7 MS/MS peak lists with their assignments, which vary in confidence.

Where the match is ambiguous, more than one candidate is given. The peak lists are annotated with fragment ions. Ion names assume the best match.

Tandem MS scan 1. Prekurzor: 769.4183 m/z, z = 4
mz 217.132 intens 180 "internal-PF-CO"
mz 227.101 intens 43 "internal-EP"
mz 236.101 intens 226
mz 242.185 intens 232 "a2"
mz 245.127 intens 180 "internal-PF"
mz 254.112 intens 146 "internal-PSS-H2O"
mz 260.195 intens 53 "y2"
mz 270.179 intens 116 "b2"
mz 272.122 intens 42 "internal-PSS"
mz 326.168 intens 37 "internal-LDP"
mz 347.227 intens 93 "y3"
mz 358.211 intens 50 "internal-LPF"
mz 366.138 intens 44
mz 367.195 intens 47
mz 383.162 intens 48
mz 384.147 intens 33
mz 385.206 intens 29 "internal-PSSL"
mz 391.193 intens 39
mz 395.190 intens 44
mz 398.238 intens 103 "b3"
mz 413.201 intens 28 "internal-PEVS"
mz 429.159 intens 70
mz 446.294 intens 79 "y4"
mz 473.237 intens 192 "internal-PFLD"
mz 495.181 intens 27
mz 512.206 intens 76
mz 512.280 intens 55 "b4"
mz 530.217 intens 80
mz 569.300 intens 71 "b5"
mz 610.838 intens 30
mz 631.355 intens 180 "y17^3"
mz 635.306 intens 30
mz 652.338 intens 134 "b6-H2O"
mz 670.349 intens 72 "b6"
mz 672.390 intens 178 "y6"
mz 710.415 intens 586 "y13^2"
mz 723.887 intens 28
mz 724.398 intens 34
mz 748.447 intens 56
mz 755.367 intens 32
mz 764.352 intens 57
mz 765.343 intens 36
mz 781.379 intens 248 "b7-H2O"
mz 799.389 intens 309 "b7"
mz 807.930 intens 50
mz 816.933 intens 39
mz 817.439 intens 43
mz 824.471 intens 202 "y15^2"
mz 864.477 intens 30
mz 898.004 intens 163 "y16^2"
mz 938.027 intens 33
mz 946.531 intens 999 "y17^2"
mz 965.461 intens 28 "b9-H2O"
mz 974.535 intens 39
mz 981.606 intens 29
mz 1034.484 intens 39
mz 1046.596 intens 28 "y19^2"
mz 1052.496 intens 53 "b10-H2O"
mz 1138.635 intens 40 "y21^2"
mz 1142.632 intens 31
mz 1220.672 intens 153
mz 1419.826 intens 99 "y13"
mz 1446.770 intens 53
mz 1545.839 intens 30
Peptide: [Carbamidomethyl]-LVQNGTEPSSLPFLDPNARPLVPEVSIK (0.75); or another sequence or form (0.25)

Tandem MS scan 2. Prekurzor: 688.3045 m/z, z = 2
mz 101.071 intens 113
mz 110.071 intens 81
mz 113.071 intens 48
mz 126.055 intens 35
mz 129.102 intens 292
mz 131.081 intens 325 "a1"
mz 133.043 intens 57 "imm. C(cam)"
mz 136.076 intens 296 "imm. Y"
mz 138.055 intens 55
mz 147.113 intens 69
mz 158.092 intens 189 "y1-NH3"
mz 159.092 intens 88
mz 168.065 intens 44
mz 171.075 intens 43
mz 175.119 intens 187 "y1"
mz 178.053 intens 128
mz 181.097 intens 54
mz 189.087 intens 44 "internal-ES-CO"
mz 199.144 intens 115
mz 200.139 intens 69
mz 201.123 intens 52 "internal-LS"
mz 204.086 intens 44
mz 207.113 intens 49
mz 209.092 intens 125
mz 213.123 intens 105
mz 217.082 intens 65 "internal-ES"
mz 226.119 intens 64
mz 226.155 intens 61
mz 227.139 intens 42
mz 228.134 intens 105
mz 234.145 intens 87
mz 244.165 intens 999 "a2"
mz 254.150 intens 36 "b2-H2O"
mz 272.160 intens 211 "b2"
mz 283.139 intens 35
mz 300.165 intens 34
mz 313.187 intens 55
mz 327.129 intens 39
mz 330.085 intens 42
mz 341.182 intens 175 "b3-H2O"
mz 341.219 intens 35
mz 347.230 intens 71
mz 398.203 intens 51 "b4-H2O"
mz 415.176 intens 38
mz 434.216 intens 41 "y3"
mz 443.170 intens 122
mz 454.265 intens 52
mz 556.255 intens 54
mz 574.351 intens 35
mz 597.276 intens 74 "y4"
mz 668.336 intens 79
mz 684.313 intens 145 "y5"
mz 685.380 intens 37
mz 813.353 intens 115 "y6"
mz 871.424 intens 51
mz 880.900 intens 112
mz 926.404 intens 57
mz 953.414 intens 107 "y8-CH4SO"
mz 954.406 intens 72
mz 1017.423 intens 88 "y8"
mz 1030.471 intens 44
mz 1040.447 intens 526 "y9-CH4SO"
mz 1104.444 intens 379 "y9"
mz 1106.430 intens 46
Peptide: [Carbamidomethyl]-TLSGM[Oxidation]ESYC[Carbamidomethyl]VR (0.55); or another sequence or form (0.45)

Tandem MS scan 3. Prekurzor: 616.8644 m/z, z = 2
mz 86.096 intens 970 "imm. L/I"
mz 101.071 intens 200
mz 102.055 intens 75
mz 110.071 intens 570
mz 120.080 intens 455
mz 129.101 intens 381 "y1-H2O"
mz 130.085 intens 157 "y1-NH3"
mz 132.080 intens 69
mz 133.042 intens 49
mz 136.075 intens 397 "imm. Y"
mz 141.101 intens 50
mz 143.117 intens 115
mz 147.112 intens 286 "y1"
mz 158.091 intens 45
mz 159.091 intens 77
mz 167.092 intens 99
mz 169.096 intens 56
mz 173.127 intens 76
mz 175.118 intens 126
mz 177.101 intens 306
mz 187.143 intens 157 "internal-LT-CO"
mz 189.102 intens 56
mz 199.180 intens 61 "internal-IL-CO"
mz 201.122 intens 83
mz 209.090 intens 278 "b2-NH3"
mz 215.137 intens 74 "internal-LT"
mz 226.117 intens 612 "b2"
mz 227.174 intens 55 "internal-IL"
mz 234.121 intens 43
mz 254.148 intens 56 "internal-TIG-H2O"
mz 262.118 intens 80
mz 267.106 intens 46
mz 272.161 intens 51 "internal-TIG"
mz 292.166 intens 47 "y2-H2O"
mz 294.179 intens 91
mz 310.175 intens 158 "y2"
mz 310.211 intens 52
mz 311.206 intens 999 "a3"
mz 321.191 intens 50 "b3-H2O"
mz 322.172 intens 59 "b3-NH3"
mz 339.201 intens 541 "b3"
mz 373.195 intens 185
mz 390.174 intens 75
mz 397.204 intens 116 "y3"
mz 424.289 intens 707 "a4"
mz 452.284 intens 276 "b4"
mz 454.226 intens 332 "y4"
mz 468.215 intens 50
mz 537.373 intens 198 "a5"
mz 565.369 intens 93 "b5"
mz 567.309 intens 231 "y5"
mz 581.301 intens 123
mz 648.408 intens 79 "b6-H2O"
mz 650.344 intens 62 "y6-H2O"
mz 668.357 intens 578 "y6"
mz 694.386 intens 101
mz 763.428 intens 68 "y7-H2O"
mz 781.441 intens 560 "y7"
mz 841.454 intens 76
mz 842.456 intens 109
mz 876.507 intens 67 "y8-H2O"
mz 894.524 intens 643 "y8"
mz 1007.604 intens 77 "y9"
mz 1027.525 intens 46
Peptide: KN[Ammonia-loss]ILLTIGSYK (0.50); or another sequence or form (0.50)

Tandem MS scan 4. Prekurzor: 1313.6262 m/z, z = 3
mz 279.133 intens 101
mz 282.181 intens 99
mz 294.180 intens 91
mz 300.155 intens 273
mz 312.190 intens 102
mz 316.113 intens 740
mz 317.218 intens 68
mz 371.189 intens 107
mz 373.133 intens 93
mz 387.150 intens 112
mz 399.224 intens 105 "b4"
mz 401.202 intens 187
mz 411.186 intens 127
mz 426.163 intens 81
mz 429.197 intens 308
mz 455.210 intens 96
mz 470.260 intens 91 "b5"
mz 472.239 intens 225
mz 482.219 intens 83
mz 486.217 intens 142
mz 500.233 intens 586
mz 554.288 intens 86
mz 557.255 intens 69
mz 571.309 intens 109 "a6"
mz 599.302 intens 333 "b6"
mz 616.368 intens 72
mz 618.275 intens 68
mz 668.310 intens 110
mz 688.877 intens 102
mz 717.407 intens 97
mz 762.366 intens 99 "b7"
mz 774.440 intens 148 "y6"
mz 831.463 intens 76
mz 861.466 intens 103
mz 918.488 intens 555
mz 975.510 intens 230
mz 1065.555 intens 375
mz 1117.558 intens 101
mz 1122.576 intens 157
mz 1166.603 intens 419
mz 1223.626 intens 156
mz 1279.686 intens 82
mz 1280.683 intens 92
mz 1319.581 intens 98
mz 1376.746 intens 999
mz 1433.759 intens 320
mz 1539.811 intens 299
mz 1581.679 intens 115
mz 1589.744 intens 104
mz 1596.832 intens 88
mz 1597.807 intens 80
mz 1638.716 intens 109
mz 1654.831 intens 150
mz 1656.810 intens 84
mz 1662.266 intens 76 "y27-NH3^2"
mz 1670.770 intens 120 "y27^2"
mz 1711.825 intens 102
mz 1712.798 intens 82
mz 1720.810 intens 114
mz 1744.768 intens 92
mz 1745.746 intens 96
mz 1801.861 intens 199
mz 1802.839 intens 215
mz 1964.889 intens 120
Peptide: VAIDAEYRHIDCAYFYENQHEVGEAIQEKIQEK (0.60); or another sequence or form (0.40)

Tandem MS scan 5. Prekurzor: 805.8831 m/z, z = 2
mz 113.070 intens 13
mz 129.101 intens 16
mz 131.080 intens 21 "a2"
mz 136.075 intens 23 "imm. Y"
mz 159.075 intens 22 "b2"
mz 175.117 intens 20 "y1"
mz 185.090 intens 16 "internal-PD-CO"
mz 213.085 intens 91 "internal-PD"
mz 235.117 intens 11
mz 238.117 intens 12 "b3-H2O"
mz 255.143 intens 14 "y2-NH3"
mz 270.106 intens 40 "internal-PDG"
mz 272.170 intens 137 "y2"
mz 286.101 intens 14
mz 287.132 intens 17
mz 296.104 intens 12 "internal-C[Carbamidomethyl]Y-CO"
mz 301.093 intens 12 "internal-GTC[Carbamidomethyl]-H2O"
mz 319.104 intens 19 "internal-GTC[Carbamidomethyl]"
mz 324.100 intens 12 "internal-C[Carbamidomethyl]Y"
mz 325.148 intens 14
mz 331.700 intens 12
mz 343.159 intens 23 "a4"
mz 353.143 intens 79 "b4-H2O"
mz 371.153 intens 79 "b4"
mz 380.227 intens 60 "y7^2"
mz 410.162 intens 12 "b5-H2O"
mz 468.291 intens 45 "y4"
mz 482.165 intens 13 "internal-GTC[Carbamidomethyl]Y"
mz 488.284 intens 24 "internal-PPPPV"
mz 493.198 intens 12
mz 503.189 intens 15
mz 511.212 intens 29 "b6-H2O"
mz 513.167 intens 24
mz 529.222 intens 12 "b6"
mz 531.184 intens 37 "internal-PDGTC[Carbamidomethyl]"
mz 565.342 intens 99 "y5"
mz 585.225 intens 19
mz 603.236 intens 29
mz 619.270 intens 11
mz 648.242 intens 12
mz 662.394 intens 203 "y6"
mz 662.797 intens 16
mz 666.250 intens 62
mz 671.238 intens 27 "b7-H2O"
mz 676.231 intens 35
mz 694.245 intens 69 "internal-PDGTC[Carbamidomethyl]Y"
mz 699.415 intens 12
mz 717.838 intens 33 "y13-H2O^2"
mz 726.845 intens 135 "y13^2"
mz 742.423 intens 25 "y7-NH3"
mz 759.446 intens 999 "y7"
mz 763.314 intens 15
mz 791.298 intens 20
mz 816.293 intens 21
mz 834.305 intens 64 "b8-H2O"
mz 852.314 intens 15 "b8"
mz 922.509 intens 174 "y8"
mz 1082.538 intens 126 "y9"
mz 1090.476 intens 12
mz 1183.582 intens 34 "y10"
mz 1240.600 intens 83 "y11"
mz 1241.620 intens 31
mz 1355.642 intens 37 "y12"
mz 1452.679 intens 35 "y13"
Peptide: GTPDGTC[Carbamidomethyl]YPPPPVPR (0.99)
Elemental formula: C71H107N19O22S
Source protein: Multifunctional protein CAD (CAD, P27708)

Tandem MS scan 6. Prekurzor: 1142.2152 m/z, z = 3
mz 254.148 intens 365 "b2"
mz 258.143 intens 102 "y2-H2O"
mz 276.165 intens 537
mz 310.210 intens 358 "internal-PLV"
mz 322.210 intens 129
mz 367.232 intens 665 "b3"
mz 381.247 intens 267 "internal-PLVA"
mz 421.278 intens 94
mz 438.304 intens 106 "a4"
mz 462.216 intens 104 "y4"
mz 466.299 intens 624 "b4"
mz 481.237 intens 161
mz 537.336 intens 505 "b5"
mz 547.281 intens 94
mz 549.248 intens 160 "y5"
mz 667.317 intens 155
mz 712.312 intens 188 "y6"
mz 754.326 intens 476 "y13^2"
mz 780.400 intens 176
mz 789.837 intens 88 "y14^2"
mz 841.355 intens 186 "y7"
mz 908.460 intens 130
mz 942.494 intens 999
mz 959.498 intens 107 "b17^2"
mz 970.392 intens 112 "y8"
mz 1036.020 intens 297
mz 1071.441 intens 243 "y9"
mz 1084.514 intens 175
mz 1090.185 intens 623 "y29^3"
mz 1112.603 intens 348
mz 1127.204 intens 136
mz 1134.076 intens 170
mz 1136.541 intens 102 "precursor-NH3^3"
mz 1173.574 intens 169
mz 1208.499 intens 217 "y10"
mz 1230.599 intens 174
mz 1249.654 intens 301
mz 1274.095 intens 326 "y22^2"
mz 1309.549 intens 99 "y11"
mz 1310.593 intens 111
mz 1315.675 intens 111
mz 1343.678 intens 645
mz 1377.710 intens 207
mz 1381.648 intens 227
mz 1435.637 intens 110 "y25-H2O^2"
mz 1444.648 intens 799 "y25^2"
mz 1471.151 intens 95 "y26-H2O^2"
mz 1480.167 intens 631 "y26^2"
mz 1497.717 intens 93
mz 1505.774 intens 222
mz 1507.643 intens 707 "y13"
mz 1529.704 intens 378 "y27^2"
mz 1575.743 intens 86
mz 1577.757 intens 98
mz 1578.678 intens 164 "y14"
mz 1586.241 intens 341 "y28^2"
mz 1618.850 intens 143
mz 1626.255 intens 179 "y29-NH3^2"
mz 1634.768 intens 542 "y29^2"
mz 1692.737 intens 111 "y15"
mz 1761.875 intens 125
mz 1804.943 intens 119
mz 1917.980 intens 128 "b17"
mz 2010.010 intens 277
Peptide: [Carbamidomethyl]-VPLVAPEDLRDDIIENAPTTHTEEYSGEEK (0.85); or another sequence or form (0.15)
Elemental formula: C147H230N38O56
Source protein: Protein arginine N-methyltransferase 5 (PRMT5, O14744)

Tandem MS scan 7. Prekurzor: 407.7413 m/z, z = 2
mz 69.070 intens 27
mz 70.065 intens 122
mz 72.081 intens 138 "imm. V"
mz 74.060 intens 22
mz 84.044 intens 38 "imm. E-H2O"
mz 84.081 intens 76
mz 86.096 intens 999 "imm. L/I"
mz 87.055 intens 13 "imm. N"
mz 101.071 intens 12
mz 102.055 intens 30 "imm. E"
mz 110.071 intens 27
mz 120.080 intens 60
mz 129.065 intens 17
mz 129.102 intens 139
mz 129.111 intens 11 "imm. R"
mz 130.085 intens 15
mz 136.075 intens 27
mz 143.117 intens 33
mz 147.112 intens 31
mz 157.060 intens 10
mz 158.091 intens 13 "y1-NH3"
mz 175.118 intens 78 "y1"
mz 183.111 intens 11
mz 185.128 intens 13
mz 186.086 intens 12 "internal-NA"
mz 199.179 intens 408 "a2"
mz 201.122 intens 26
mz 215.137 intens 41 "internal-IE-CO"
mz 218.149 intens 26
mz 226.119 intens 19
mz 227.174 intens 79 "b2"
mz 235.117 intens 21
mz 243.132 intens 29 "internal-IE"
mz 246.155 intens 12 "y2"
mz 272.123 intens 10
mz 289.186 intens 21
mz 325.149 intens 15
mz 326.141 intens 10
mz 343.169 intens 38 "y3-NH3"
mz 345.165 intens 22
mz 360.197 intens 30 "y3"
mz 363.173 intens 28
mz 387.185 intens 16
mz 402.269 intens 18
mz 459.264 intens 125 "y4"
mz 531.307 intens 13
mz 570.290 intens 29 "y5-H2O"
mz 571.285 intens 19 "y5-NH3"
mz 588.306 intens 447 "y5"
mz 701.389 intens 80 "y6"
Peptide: IIEVNAR (0.99)
Elemental formula: C35H63N11O11

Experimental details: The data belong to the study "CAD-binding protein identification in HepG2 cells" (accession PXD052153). Sample from Homo sapiens. The study asks how CAD (trifunctional carbamoyl-phosphate synthase, aspartate transcarbamoylase, dihydroorotase) promotes cancer cell proliferation. FLAG-tagged CAD was affinity-purified from stably expressing HepG2 cells, and co-purifying proteins were identified by tandem mass spectrometry. Anti-FLAG M2 agarose pull-down of FLAG-CAD from HepG2 cells, washed in ammonium bicarbonate, on-bead DTT/IAA reduction-alkylation and trypsin digestion, C18 cleanup; LC-MS/MS on Q Exactive. Experimental condition: strain: HepG2; material: cell lysate; genotype: stable expression of FLAG-tagged CAD; treatment: pull-down with bait FLAG-CAD; extract: anti-FLAG M2 affinity purification, on-bead tryptic digest. The enzyme used for digestion was trypsin. Spectra from Q Exactive, fragmentation method HCD.